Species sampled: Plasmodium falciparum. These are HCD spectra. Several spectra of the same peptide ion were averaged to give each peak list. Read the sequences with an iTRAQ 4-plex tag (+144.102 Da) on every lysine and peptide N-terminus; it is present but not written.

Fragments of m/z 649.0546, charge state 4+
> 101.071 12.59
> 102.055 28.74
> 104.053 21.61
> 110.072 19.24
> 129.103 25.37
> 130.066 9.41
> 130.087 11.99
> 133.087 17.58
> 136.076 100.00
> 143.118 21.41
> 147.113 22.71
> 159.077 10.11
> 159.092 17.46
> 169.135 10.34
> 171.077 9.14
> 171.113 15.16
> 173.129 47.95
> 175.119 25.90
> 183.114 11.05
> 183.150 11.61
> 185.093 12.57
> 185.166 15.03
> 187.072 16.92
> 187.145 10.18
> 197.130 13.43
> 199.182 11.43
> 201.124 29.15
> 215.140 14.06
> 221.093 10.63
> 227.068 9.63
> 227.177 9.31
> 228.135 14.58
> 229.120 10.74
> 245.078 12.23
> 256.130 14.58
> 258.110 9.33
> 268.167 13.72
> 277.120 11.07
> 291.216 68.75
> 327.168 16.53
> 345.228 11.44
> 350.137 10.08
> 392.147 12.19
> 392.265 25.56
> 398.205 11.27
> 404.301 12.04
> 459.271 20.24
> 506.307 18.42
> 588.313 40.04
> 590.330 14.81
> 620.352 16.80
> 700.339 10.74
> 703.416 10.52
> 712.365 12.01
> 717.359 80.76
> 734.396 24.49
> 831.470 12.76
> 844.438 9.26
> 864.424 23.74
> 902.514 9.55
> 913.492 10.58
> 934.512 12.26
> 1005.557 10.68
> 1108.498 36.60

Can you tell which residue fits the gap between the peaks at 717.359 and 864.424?
Subtraction gives 147.065, which matches the residue mass of phenylalanine (F) (147.068).

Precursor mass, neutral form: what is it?
Multiplying (m/z − 1.00728) by 4 gives a neutral mass of 2592.189 Da.

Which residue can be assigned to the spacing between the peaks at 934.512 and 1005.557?
The residue mass of alanine (A) is 71.037, which matches the gap of 71.045.

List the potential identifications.
SINEEFEDMYGEASLNNNTK (99%)

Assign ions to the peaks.
291.216  y1
392.265  y2
506.307  y3
620.352  y4
734.396  y5
934.512  y7
1005.557  y8
345.228  b2
459.271  b3
588.313  b4
717.359  b5
864.424  b6
1108.498  b8
159.077  int. AS
173.129  int. SL-CO
183.114  int. SL-H2O
187.072  int. GE
201.124  int. SL
221.093  int. YG
227.068  int. ED-H2O
228.135  int. IN
245.078  int. ED
258.110  int. GEA
277.120  int. EF
350.137  int. YGE
392.147  int. FED
102.055  E immonium
104.053  M immonium
136.076  Y immonium